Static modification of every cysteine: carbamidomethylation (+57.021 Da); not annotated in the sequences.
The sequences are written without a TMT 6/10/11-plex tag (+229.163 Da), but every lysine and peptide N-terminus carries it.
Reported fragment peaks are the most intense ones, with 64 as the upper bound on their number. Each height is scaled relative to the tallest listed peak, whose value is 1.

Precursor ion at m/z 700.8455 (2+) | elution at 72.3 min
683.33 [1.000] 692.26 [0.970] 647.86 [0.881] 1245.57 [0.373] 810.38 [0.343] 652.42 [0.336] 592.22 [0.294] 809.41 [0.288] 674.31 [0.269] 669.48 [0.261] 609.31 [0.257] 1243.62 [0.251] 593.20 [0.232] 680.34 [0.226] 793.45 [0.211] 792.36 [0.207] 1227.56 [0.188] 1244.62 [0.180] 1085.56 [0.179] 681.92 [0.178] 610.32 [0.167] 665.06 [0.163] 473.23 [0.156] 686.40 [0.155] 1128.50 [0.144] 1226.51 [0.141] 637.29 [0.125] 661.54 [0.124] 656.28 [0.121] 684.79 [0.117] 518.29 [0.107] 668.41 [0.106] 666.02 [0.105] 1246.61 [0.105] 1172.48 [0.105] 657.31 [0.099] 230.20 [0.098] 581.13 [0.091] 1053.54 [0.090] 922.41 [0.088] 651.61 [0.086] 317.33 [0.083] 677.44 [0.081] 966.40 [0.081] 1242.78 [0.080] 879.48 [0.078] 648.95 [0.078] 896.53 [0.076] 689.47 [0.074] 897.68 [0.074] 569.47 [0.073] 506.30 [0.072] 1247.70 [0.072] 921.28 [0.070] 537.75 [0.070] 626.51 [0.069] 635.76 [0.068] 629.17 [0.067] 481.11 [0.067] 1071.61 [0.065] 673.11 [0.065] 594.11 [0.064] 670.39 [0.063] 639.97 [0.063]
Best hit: SYEAESSSGVR 0.99
Elemental formula: C55[13C]4H94N15[15N]O23; Monoisotopic mass: 1399.6782 Da; Precursor mass error: -1.3 ppm; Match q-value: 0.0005; From protein: Apolipoprotein B-100 (Apob, Q7TMA5); Order not fixed by the main ion series: S7-V10
Marked peaks: b1 at 317.33, y6 at 592.22, b3 at 609.31, a4 at 652.42, b4 at 680.34, precursor-H2O^2+ at 692.26, y8 at 792.36, b5 at 809.41, b6 at 896.53, y9 at 921.28, b10 at 1226.51

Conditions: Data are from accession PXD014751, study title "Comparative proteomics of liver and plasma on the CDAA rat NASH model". The origin of the sample is Rattus norvegicus. Rats were fed a choline-deficient L-amino acid-defined (CDAA) diet with cholesterol to induce NASH or a choline-supplemented (CSAA) control diet, and liver and plasma were profiled by TMT proteomics at 12 weeks to find fibrosis-predictive plasma biomarkers. Healthy and diseased animals were distributed equally across TMT plexes, and the results were integrated with liver RNA-Seq and histology. The sample: strain: Han Wistar (RjHan:WI); time: 12 weeks on diet; diet: CDAA and CSAA animals mixed in one TMT plex. The protease used was trypsin. Spectra from Orbitrap Fusion Lumos, fragmentation method CID. Fragment m/z values are accurate only to about 0.5.